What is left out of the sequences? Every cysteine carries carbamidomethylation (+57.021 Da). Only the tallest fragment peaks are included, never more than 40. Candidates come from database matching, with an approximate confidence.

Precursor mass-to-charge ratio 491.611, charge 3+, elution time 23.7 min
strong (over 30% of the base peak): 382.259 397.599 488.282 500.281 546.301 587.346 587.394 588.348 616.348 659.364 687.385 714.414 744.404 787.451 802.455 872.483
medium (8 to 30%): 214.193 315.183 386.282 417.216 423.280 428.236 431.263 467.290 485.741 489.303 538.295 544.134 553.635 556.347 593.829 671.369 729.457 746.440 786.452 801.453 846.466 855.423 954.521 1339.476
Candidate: KLMTAAAGAAVGGAGVK (probable)
Calculated mass: 1471.8181 Da | Bond coverage: 7 of 16 | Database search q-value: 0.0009 | Protein's organism: Caulobacter vibrioides | Neutral mass: 1471.811 Da
Ion assignments: 431.26 (y5) | 488.28 (y6) | 587.35 (y7) | 786.45 (y10) | 500.28 (y13^2) | 616.35 (b6) | 687.39 (b7) | 744.40 (b8) | 214.19 (a2) | 417.22 (LMTA internal)

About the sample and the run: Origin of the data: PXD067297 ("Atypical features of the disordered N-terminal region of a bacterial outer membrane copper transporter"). The biological source of the sample is Caulobacter vibrioides NA1000. Protease for the digest: trypsin. Analysis was carried out on timsTOF Pro.